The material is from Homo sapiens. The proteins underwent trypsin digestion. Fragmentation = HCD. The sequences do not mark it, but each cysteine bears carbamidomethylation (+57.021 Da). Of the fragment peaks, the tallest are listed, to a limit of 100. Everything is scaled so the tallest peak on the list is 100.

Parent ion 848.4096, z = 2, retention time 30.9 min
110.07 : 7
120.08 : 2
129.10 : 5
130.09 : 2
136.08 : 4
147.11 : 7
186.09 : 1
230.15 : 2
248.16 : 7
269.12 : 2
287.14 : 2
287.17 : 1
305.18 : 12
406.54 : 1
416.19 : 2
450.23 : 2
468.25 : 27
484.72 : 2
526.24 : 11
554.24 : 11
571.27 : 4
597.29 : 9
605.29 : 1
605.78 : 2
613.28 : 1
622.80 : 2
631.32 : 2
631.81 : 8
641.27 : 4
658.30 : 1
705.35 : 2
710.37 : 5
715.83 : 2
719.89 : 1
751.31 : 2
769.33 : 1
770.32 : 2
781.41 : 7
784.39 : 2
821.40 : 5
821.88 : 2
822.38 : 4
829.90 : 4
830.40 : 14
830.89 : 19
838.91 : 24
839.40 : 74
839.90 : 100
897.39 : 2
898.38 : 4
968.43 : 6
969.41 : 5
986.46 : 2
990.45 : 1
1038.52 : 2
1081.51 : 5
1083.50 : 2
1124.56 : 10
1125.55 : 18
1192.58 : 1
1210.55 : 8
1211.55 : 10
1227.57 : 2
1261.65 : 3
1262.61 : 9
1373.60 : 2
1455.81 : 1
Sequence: QGTFHSQ[Deamidated]QALEYGTK
Estimated confidence: favoured
Close rivals: QGTFHSQQ[Deamidated]ALEYGTK [outside chance]
From protein: Succinate--CoA ligase [ADP/GDP-forming] subunit alpha, mitochondrial (SUCLG1, P53597) | Residues: 67-81 | Organism: Homo sapiens | Observed mass: 1694.805 Da
Ion assignments for the first candidate:
imm H 110.07
imm F 120.08
y1-H2O 129.10
y1-NH3 130.09
imm Y 136.08
y1 147.11
b2 186.09
y2-H2O 230.15
y2 248.16
b3-H2O 269.12
b3 287.14
y3-H2O 287.17
y3 305.18
b4-H2O 416.19
y4-H2O 450.23
y4 468.25
b9-H2O²⁺ 484.72
b5-NH3 554.24
b5 571.27
y5 597.29
b11-H2O²⁺ 605.78
y11-H2O²⁺ 622.80
y11²⁺ 631.81
b6-NH3 641.27
b6 658.30
y12²⁺ 705.35
y6 710.37
b13-H2O²⁺ 715.83
b7-H2O 769.33
b7-NH3 770.32
y7 781.41
precursor-H2O²⁺ 839.40
precursor-NH3²⁺ 839.90
b8-H2O 897.39
b8-NH3 898.38
b9-H2O 968.43
b9-NH3 969.41
y9 1038.52
b10-H2O 1081.51
y10 1125.55
b11-H2O 1210.55
b11-NH3 1211.55
y11 1262.61